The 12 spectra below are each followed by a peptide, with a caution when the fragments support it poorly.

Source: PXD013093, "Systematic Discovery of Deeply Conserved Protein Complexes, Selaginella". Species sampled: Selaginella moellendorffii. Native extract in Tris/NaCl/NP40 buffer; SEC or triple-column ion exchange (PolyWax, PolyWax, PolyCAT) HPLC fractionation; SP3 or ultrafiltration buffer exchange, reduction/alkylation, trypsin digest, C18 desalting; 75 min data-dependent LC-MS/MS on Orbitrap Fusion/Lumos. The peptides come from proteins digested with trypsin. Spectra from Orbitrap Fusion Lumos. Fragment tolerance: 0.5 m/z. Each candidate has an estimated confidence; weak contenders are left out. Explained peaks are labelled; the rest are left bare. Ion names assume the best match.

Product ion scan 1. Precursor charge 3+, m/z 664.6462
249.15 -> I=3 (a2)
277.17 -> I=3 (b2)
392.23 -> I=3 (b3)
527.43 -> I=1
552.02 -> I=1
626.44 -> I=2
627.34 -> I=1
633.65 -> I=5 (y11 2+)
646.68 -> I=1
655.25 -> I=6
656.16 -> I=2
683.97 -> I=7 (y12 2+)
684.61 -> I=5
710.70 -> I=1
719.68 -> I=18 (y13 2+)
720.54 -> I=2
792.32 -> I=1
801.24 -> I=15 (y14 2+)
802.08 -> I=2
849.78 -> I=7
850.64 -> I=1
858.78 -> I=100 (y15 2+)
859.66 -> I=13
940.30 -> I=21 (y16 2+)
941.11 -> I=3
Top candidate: IYDYATYNDLGKPDTDK
Est. probability: 0.90
Alternatives: nothing close
Neutral mass: 1990.917 Da
Stretches of unproven order: Y7-K17

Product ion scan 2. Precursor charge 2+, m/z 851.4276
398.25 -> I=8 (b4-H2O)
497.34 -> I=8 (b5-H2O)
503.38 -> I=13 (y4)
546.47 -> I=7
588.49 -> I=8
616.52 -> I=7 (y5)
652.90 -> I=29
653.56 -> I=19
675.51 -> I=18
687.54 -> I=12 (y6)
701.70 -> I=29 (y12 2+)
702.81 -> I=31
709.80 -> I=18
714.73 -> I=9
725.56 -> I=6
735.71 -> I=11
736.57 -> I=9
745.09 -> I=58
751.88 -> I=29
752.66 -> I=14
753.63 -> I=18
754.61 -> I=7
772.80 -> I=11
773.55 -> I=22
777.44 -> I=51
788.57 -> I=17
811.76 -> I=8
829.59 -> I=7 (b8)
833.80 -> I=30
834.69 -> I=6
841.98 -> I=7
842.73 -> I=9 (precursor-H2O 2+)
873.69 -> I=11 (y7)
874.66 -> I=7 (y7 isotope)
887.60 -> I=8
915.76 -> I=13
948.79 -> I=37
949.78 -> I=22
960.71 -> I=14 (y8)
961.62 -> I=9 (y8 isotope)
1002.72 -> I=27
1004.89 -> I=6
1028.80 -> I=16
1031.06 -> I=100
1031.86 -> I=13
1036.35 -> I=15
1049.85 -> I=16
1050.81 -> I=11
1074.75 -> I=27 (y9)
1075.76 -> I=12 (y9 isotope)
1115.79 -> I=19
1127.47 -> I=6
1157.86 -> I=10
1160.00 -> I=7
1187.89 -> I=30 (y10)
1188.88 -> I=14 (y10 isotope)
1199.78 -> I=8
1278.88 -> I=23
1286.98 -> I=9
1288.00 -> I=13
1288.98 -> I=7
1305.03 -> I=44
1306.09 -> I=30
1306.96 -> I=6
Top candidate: EGNDVLNSWAINIEK
Est. probability: 0.99
Alternatives: nothing close
Neutral mass: 1700.841 Da
Stretches of unproven order: E1-N3, D4-V5, N12-K15

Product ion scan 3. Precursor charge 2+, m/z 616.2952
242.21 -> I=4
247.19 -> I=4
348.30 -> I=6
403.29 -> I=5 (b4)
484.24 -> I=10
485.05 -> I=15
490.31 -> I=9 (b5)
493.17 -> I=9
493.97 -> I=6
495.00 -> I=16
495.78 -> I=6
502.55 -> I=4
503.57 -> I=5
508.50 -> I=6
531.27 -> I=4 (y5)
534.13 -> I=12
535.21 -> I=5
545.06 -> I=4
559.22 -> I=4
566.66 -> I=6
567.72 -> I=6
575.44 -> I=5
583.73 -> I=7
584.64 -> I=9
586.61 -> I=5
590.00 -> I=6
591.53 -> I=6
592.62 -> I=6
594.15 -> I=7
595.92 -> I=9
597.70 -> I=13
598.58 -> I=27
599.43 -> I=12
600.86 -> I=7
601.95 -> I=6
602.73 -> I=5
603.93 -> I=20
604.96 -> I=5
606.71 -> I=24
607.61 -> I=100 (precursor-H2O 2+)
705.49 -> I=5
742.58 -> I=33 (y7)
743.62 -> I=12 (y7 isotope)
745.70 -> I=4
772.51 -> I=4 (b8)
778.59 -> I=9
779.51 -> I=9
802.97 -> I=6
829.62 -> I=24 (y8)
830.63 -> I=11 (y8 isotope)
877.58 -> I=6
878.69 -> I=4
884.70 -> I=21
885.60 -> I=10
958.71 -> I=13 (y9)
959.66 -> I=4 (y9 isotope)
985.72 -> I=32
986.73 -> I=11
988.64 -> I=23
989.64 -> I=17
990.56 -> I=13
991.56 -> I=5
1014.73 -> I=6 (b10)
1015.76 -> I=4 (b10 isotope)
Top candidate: SGEESPNALEAK
Est. probability: 0.99
Alternatives: nothing close
Neutral mass: 1230.576 Da
Stretches of unproven order: S1-E3, P6-N7, L9-E10, A11-K12

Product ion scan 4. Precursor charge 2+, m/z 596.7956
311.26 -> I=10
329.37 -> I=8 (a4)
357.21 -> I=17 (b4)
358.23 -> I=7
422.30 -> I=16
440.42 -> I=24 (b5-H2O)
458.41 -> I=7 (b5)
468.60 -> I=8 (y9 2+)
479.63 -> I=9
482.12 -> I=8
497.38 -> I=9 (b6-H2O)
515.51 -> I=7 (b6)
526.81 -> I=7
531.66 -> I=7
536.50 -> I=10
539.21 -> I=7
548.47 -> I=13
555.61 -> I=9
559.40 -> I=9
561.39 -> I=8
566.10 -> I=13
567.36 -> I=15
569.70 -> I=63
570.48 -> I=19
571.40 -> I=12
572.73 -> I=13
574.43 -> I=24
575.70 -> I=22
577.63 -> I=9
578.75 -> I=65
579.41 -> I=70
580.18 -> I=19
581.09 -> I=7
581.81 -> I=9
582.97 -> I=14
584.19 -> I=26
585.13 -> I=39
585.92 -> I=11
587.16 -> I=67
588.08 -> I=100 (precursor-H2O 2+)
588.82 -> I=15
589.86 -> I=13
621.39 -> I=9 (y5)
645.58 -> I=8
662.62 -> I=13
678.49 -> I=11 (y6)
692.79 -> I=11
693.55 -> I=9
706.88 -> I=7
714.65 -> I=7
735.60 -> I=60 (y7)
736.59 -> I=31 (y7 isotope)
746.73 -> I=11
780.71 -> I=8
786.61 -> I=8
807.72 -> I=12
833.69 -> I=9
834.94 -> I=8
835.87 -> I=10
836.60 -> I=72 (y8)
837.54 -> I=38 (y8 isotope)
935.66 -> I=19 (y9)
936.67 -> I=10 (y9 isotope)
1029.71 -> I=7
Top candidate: EGAVTGGPEFTK
Est. probability: 0.90
Alternatives: nothing close
Neutral mass: 1191.577 Da
Stretches of unproven order: E1-A3, P8-K12

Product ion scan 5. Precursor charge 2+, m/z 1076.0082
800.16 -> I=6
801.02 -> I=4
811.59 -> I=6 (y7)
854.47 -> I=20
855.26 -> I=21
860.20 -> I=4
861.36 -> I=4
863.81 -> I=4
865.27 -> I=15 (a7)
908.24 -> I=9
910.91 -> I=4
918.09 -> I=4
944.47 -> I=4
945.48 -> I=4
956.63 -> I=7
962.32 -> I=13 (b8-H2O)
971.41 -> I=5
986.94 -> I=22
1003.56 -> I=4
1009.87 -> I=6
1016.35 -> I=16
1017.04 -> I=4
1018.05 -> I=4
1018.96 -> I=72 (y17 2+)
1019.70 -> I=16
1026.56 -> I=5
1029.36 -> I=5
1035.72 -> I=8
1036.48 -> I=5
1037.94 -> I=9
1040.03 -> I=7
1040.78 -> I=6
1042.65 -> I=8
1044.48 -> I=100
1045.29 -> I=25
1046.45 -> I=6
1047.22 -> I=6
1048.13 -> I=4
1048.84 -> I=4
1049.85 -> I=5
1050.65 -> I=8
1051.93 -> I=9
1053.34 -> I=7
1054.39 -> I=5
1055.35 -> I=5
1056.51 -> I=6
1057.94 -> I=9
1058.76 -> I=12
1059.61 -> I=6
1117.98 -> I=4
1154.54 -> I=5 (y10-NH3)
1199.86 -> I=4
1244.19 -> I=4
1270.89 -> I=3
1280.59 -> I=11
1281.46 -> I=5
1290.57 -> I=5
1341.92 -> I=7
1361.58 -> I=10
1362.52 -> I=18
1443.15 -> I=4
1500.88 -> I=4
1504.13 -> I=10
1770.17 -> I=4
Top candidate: DM(ox)RPETFSNFVSATLYEK
Est. probability: 0.90
Alternatives: nothing close
Neutral mass: 2150.002 Da
Stretches of unproven order: M2-V11, S12-K18

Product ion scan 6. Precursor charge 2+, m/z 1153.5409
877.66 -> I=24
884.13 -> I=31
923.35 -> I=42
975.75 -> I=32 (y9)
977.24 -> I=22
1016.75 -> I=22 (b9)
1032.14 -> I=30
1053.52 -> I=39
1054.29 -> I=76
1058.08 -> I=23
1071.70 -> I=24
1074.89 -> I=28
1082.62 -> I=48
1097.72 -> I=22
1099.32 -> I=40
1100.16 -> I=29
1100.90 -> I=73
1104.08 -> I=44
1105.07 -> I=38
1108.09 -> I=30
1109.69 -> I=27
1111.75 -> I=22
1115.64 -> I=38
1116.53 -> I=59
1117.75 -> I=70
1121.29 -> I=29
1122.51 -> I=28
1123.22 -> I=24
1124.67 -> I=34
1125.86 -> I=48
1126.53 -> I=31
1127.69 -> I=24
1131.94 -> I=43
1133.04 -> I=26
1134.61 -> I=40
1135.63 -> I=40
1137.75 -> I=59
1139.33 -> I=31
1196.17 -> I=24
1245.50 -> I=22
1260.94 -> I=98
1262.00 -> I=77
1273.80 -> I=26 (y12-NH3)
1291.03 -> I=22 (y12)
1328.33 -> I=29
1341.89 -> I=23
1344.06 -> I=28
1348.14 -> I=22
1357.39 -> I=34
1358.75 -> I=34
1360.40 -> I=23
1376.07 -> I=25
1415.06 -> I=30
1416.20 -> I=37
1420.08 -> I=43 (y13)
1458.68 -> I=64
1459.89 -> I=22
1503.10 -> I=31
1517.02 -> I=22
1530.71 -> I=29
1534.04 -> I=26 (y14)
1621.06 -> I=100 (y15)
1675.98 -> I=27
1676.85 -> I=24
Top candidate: SLWDAISNEEGESELAEVEAK
Est. probability: 0.90
Alternatives: nothing close
Neutral mass: 2305.067 Da
Stretches of unproven order: S1-I6, E10-E12, S13-K21

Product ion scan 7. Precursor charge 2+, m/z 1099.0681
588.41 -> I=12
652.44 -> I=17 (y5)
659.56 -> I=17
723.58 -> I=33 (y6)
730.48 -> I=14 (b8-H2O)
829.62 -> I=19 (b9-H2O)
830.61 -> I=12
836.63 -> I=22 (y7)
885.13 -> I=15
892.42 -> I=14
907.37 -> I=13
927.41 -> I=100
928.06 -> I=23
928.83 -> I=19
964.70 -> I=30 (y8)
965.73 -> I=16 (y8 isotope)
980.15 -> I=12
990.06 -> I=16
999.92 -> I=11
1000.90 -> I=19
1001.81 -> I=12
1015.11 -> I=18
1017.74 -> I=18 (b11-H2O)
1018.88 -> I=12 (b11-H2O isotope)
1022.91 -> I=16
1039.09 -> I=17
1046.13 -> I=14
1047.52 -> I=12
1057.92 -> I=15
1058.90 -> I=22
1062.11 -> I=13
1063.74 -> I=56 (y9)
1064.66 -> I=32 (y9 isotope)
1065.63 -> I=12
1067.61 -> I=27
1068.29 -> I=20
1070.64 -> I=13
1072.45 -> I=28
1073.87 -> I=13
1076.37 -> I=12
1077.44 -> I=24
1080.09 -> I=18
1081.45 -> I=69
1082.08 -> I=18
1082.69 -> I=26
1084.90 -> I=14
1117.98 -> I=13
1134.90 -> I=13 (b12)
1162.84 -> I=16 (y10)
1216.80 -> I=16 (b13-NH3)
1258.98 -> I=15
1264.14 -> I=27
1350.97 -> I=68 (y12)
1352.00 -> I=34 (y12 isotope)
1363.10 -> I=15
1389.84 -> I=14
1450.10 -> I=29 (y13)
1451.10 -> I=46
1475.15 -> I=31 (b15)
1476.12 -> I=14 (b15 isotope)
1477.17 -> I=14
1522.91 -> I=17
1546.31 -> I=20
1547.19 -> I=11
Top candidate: ASYGVGNVVSTVVQLAQTTM(ox)R
Est. probability: 0.90
Alternatives: nothing close
Neutral mass: 2196.122 Da
Stretches of unproven order: A1-V8, S10-T11, Q17-R21

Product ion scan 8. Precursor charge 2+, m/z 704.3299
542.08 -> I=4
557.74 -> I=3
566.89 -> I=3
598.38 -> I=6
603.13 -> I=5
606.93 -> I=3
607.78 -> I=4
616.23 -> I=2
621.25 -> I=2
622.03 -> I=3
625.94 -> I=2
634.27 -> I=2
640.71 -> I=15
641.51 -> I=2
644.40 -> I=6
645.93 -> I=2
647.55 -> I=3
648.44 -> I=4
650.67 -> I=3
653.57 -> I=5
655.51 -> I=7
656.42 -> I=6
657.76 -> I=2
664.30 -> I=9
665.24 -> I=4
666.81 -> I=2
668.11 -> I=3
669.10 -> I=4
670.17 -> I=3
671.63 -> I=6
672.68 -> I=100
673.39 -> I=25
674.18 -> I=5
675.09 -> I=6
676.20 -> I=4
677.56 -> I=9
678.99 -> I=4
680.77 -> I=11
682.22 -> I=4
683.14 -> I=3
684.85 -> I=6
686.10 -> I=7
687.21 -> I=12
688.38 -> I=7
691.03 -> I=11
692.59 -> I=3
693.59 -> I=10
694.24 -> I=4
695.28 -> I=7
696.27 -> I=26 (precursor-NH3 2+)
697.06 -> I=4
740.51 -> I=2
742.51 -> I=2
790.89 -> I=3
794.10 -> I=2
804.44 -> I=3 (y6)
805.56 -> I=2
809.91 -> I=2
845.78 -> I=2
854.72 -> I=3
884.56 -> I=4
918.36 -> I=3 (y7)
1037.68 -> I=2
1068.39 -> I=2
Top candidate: LVNYNHM(ox)M(ox)PTR
Est. probability: 0.90
Alternatives: nothing close
Neutral mass: 1406.645 Da
Stretches of unproven order: L1-Y4, H6-R11

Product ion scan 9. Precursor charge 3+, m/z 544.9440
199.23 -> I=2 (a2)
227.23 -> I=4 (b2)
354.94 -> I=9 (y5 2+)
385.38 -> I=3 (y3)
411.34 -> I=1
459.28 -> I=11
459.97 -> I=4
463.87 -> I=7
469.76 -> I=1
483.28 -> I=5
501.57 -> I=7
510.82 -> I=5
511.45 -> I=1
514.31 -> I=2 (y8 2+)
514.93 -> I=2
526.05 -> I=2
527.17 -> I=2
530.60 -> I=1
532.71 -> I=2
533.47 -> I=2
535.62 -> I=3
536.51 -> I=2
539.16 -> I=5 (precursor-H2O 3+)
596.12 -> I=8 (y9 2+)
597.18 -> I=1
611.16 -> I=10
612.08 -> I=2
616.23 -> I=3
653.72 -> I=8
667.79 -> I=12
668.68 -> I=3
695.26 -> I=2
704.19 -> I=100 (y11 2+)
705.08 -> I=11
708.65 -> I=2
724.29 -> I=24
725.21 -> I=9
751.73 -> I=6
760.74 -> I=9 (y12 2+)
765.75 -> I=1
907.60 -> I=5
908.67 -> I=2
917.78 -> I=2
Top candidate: ILTDYGFDWHPLR
Est. probability: 0.99
Alternatives: nothing close
Neutral mass: 1631.810 Da
Stretches of unproven order: T3-D4, G6-D8, W9-H10, P11-R13

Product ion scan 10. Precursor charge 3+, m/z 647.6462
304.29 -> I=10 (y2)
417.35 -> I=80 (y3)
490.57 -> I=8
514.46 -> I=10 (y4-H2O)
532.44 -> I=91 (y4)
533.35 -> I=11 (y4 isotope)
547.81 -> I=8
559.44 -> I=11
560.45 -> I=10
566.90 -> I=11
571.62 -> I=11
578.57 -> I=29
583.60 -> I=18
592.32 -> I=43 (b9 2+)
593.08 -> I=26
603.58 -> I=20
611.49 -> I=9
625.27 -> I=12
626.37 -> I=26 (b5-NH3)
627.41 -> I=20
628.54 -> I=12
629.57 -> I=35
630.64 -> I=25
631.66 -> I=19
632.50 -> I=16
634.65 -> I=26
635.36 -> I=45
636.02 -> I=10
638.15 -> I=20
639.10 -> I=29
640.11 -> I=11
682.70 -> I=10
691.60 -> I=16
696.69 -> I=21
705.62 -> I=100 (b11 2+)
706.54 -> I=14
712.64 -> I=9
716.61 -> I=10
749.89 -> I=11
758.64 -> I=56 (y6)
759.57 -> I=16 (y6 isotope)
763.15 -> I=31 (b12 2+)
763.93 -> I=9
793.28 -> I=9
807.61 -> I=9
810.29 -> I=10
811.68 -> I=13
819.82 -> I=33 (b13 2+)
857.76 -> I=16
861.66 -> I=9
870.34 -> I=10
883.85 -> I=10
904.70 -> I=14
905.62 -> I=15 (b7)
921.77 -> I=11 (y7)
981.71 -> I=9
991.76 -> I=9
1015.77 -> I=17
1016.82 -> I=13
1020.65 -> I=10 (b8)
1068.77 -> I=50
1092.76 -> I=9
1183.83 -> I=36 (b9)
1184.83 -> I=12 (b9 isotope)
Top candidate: EREDLFDDYLLDLER
Est. probability: 0.99
Alternatives: nothing close
Neutral mass: 1939.917 Da
Stretches of unproven order: E1-D7, E14-R15

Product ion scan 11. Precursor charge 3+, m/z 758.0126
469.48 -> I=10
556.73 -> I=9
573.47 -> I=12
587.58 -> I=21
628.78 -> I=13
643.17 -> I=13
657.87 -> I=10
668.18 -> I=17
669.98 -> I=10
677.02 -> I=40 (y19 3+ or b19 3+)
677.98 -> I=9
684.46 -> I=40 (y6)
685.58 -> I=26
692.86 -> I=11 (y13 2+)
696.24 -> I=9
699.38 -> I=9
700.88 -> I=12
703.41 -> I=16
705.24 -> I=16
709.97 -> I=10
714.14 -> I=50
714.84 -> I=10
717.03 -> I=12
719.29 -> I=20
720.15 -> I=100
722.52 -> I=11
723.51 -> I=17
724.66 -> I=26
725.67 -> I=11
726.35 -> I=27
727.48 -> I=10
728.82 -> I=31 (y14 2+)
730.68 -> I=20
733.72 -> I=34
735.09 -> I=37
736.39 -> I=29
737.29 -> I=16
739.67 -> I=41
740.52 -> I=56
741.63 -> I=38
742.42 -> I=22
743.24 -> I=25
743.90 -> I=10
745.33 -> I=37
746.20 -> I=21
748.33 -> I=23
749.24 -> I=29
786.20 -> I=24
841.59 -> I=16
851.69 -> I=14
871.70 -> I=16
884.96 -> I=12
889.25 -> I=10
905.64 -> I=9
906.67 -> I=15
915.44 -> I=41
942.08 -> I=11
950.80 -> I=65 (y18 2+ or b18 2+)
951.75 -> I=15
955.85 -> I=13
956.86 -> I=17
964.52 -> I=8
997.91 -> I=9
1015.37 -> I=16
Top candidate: DEKAEEDAENGEAEASKPQPK
Est. probability: 0.99
Alternatives: nothing close
Neutral mass: 2271.016 Da
Stretches of unproven order: D1-D7, E9-A15, S16-K21

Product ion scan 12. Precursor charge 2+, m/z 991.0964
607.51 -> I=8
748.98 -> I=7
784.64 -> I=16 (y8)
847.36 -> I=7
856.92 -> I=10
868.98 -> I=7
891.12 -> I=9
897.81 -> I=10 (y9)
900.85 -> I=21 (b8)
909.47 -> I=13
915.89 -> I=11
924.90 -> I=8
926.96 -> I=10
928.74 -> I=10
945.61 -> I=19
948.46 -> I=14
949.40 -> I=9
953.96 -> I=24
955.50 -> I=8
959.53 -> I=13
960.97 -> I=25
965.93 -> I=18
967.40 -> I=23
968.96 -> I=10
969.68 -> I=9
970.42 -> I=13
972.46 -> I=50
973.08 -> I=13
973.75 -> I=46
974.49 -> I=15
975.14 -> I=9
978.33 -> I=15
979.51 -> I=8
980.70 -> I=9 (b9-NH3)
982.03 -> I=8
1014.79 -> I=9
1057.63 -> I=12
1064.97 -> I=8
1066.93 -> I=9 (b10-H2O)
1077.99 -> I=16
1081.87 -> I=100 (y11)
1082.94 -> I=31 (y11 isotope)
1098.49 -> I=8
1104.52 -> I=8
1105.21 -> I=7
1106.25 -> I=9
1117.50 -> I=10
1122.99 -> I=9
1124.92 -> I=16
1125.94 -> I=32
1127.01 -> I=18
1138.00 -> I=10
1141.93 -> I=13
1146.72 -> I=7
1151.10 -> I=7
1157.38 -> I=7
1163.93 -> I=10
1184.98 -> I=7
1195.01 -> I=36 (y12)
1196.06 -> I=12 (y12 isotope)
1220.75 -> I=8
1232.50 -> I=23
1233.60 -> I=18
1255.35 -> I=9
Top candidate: LLVFQSVLPSIGLGALTPR
Est. probability: 0.60
Alternatives: other (0.40)
Neutral mass: 1980.178 Da